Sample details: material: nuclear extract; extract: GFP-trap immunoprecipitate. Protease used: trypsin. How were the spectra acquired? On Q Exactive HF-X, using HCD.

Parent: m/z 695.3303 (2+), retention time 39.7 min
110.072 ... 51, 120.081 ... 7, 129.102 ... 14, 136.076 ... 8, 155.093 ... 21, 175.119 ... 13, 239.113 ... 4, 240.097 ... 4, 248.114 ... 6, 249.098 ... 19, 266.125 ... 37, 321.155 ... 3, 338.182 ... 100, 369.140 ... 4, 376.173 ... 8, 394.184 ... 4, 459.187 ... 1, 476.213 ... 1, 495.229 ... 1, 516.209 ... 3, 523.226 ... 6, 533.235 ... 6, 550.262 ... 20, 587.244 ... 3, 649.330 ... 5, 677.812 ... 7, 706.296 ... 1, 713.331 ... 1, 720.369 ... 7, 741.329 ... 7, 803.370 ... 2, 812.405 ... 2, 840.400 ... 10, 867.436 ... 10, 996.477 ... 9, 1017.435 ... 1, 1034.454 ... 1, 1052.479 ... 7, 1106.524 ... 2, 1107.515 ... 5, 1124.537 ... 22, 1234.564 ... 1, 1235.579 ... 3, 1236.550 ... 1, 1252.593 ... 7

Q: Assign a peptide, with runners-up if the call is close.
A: HQQEFAVPDYR
P(correct): 0.99

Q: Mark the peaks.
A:
110.072	Imm-H
120.081	Imm-F
136.076	Imm-Y
175.119	y_1
248.114	b_2-H2O
249.098	b_2-NH3
266.125	b_2
321.155	y_2-NH3
338.182	y_2
376.173	b_3-H2O
394.184	b_3
476.213	int QEFA
495.229	a_4
523.226	b_4
533.235	y_4-NH3
550.262	y_4
649.330	y_5
713.331	a_6
720.369	y_6
741.329	b_6
812.405	a_7
840.400	b_7
867.436	y_7
996.477	y_8
1052.479	b_9
1106.524	y_9-H2O
1107.515	y_9-NH3
1124.537	y_9
1235.579	y_10-NH3
1252.593	y_10